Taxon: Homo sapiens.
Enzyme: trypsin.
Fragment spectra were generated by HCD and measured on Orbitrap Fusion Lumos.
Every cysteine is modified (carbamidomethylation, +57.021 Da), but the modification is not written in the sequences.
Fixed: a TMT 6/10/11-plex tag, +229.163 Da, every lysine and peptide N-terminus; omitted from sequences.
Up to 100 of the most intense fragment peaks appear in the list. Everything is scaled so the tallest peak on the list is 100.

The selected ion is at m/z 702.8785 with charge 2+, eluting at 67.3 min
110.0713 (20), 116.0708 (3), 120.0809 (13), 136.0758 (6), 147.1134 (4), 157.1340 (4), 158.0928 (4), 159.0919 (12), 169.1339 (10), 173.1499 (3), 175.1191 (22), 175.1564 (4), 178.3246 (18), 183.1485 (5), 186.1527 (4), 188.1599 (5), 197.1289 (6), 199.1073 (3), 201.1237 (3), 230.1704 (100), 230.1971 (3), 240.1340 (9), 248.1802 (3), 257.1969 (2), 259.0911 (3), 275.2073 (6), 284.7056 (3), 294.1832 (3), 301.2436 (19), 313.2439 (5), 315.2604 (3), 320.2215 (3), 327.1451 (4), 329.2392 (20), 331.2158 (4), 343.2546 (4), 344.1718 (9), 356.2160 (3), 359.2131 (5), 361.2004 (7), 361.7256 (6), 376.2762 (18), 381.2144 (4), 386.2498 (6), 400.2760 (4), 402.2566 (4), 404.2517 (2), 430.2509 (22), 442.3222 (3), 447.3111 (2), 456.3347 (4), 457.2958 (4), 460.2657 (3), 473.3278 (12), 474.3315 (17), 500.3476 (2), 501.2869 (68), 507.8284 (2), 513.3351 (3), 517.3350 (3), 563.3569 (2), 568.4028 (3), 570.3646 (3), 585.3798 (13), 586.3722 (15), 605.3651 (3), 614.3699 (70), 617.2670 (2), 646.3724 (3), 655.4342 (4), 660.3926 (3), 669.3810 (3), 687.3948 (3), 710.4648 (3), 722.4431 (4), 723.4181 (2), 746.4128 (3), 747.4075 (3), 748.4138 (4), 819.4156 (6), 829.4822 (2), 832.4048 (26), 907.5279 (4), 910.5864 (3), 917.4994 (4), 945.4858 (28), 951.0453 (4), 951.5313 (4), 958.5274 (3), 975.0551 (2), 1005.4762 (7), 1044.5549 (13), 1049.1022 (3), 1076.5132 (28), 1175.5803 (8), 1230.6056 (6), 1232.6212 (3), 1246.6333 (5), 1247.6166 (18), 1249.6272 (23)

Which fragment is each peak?
158.0928,y1-NH3
159.0919,imm(W)
175.1191,y1
230.1704,whole tag
301.2436,a1
329.2392,b1
344.1718,y2-NH3
361.2004,y2
400.2760,b2
457.2958,b3
460.2657,y3
819.4156,y6
832.4048,b6
917.4994,a7
945.4858,b7
1005.4762,y8
1044.5549,b8
1076.5132,y9

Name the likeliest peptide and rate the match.
VAGEDMLVWR - 99%

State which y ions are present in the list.
y1, y2, y3, y6, y8 and y9.

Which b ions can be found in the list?
b1, b2, b3, b6, b7 and b8.